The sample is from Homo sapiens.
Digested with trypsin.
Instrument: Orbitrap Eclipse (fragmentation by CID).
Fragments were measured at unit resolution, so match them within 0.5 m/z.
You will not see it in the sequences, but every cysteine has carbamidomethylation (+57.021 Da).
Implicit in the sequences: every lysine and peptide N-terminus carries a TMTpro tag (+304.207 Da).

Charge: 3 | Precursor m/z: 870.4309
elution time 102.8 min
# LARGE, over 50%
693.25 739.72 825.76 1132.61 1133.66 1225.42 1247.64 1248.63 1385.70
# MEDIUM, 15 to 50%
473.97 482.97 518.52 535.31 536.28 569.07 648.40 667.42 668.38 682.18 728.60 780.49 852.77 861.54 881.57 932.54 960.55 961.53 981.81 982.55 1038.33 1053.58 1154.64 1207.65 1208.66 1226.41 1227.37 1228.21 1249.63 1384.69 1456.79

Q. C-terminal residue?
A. It is arginine (R).

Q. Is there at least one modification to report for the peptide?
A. None to report.

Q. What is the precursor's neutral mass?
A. In daltons, 2608.271, from (m/z − 1.00728) × 3.

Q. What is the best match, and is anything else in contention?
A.
1. ACMLTTATAHDGDVNVISWSR | high, 99%

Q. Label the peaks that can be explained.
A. y(4) at 535.31, y(5) at 648.40, b(3) at 667.42, b(3)+i at 668.38, b(10)^2 at 682.18, y(12)^2 at 693.25, y(13)^2 at 728.60, b(11)^2 at 739.72, b(4) at 780.49, b(13)^2 at 825.76, y(7) at 861.54, b(5) at 881.57, y(8) at 960.55, b(16)^2 at 981.81, b(6) at 982.55, b(17)^2 at 1038.33, b(7) at 1053.58, y(10) at 1132.61, y(10)+i at 1133.66, b(8) at 1154.64, b(9)-H2O at 1207.65, b(9)-H2O+i at 1208.66, y(11) at 1247.64, y(12) at 1384.69

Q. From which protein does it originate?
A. Glutamate-rich WD repeat-containing protein 1 (GRWD1, Q9BQ67), residues 298 to 318.